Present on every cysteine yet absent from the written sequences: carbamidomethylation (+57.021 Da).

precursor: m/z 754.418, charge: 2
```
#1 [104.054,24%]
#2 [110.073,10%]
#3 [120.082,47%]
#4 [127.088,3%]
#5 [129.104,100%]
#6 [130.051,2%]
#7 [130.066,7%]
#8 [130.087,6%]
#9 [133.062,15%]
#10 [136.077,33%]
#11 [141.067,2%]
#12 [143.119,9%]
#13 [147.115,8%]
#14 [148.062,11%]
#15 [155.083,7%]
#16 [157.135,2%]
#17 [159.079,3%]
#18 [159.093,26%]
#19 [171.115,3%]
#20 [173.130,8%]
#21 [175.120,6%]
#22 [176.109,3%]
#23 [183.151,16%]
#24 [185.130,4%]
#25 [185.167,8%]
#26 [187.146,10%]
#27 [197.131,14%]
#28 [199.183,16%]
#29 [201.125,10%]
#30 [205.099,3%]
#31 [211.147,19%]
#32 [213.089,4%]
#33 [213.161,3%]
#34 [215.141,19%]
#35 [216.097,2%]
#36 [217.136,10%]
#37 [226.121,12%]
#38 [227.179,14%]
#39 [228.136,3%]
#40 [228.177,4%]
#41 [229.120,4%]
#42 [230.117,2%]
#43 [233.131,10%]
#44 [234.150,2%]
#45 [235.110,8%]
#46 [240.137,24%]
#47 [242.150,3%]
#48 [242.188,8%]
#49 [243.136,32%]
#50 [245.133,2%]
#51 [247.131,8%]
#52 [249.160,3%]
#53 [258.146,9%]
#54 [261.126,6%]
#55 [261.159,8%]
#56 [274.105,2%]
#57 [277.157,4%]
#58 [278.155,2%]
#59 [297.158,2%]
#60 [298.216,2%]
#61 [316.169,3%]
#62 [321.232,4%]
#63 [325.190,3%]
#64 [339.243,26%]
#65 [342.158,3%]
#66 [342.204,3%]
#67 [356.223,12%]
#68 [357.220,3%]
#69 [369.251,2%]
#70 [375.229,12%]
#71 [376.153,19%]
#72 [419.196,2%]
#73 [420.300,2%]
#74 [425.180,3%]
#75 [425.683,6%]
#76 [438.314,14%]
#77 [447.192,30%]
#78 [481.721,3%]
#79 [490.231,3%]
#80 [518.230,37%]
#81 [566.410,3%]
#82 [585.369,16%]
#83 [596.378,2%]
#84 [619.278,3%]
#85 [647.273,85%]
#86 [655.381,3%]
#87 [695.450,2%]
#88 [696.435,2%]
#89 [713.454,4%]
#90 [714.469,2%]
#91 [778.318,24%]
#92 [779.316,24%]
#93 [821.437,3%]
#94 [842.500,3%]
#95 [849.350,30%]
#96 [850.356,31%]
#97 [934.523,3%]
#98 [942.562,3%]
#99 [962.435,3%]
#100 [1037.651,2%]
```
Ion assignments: none
Candidates, best first: no reliable match

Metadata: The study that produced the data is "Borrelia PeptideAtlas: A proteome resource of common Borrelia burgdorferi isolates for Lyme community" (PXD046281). Taxon: Borreliella burgdorferi. Experimental condition: strain: B31; time: stationary phase; method: Q Exactive.